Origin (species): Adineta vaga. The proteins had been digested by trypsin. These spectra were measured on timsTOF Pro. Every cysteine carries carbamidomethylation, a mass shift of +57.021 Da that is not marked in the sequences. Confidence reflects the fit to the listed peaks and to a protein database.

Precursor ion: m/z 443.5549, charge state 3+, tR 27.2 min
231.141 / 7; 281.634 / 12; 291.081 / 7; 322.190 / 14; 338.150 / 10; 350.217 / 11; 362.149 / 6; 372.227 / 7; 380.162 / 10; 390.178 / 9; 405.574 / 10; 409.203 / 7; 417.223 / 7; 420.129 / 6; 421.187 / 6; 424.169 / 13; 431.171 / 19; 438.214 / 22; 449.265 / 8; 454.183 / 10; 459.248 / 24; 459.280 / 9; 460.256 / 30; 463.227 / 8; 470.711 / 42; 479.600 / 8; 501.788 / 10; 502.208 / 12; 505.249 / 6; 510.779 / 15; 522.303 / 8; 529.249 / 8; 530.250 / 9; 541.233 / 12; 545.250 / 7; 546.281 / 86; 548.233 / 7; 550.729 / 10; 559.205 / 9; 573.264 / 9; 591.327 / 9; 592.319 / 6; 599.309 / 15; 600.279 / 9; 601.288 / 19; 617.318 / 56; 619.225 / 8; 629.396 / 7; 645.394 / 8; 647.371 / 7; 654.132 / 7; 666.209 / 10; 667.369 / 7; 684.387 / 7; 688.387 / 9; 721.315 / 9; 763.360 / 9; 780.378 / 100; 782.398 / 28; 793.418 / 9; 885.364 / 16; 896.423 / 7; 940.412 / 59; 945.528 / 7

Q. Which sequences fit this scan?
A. KLFCYASHFR, 0.99

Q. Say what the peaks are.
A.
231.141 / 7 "?"; 281.634 / 12 "?"; 291.081 / 7 "?"; 322.190 / 14 "y2"; 338.150 / 10 "?"; 350.217 / 11 "?"; 362.149 / 6 "?"; 372.227 / 7 "b3-NH3"; 380.162 / 10 "?"; 390.178 / 9 "?"; 405.574 / 10 "?"; 409.203 / 7 "?"; 417.223 / 7 "?"; 420.129 / 6 "?"; 421.187 / 6 "?"; 424.169 / 13 "?"; 431.171 / 19 "?"; 438.214 / 22 "?"; 449.265 / 8 "?"; 454.183 / 10 "?"; 459.248 / 24 "y3"; 459.280 / 9 "?"; 460.256 / 30 "?"; 463.227 / 8 "?"; 470.711 / 42 "y7^2"; 479.600 / 8 "?"; 501.788 / 10 "?"; 502.208 / 12 "?"; 505.249 / 6 "?"; 510.779 / 15 "?"; 522.303 / 8 "?"; 529.249 / 8 "y4-NH3"; 530.250 / 9 "?"; 541.233 / 12 "?"; 545.250 / 7 "?"; 546.281 / 86 "y4"; 548.233 / 7 "?"; 550.729 / 10 "?"; 559.205 / 9 "?"; 573.264 / 9 "?"; 591.327 / 9 "?"; 592.319 / 6 "?"; 599.309 / 15 "y5-H2O"; 600.279 / 9 "?"; 601.288 / 19 "?"; 617.318 / 56 "y5"; 619.225 / 8 "?"; 629.396 / 7 "?"; 645.394 / 8 "?"; 647.371 / 7 "?"; 654.132 / 7 "?"; 666.209 / 10 "?"; 667.369 / 7 "?"; 684.387 / 7 "?"; 688.387 / 9 "?"; 721.315 / 9 "?"; 763.360 / 9 "y6-NH3"; 780.378 / 100 "y6"; 782.398 / 28 "?"; 793.418 / 9 "?"; 885.364 / 16 "?"; 896.423 / 7 "?"; 940.412 / 59 "y7"; 945.528 / 7 "?"

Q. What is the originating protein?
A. Glutathione-disulfide reductase (EDS130_LOCUS8653, A0A813Y724, Adineta ricciae), residues 61 to 70; it is shared, with other genes numbering 10.

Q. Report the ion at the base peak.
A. The signal at m/z 780.378 is annotated y6: the last 6 residues (YASHFR), charge 1+.

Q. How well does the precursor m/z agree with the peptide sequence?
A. Error in ppm: -5.0 (calculated m/z 443.5571).